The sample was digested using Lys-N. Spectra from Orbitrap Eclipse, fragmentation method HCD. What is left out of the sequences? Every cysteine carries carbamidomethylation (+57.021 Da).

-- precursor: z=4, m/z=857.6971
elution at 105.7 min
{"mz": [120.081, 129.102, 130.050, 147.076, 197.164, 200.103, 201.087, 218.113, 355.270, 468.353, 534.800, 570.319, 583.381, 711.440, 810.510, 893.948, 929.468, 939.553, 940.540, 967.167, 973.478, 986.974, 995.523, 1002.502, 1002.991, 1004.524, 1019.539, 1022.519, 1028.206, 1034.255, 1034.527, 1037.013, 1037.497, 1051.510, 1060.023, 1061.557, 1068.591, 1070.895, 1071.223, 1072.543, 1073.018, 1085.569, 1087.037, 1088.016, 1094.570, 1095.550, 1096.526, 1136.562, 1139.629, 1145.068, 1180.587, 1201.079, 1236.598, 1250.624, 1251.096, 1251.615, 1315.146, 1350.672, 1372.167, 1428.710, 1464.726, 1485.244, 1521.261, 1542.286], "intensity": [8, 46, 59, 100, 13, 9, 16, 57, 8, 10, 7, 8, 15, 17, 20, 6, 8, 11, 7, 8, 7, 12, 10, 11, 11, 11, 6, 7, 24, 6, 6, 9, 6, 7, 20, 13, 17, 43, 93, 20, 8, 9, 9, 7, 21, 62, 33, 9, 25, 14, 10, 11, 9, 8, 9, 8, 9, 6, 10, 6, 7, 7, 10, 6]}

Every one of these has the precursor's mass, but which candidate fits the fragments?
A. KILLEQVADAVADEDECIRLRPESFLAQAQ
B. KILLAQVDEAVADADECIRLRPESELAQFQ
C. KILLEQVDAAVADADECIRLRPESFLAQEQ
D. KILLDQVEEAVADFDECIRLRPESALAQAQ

D, i.e. KILLDQVEEAVADFDECIRLRPESALAQAQ.

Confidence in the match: high, 99%
Fragment assignments: 147.08 = y(1) | 1071.22 = b(28)+++ M+1 | 130.05 = y(1)-NH3 | 218.11 = y(2) | 1070.90 = b(28)+++ | 1139.63 = b(10) | 1028.21 = b(27)+++ | 1094.57 = b(29)+++ | 1060.02 = y(18)++ | 810.51 = b(7) | 1068.59 = b(9) | 711.44 = b(6) | 201.09 = y(2)-NH3 | 583.38 = b(5) | 1145.07 = y(20)++ | 1004.52 = b(26)+++ | 939.55 = b(8) | 1002.50 = y(17)++ | 1180.59 = y(21)++ | 468.35 = b(4) | 1136.56 = y(20)-NH3++ | 1236.60 = y(22)-NH3++ | 200.10 = y(2)-H2O | 120.08 = imm F | 355.27 = b(3) | 570.32 = b(10)++ | 534.80 = b(9)++ | 1051.51 = y(18)-NH3++